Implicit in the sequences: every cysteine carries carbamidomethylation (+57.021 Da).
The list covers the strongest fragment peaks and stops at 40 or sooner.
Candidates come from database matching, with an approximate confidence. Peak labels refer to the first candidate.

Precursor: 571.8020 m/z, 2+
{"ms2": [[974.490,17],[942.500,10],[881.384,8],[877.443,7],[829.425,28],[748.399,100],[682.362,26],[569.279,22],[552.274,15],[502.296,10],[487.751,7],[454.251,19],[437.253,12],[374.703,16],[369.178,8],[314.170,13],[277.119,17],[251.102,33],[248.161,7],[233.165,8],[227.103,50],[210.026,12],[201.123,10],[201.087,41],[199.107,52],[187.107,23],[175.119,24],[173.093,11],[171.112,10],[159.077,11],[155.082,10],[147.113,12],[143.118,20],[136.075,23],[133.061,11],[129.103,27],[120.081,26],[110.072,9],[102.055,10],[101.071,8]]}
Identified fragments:
imm E 102.055
imm H 110.072
imm F 120.081
a2 173.093
y1 175.119
b2 201.087
b3 314.170
y4 454.251
y5 569.279
y6 682.362
y7 829.425
y8 942.500
Plausible peptides:
* AELFLDAHAR	99%
Modifications: none | Mass error: +1.3 ppm | Share of listed intensity explained: 30% | Bonds covered: 6 of 9

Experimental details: enzyme=trypsin. MS used: Orbitrap Fusion. Multiply charged fragments may be listed at their singly charged m/z, since the data were charge-deconvoluted.